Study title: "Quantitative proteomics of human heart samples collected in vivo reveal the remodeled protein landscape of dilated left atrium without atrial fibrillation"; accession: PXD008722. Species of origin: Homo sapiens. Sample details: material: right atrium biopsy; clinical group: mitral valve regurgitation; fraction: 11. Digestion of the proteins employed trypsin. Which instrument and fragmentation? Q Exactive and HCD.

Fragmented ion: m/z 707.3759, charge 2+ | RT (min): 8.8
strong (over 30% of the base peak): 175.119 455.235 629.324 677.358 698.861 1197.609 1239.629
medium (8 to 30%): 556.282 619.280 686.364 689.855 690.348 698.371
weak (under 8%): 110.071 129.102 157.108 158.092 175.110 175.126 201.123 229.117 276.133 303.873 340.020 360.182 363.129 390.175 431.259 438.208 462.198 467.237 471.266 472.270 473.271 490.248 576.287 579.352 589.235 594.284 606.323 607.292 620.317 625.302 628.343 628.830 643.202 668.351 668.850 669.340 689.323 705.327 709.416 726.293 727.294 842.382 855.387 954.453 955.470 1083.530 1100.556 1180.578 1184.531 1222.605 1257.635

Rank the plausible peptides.
SANFREHIQRR - almost certain

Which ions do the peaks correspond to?
imm(H) = 110.071, y1-H2O = 157.108, y1-NH3 = 158.092, y1 = 175.119, b5 = 576.287, b10++ = 620.317, y9++ = 628.343, p-H2O++ = 698.371, p-NH3++ = 698.861, b6 = 705.327, y5 = 709.416, b7 = 842.382, b8 = 955.470, b9 = 1083.530, b10-NH3 = 1222.605, b10 = 1239.629

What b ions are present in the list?
b5, b6, b7, b8, b9 and b10.

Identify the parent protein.
E3 ubiquitin-protein ligase RNF114 (RNF114, Q9Y508), residues 188 to 198.

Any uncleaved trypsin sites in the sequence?
n = 2; after R5 and R10.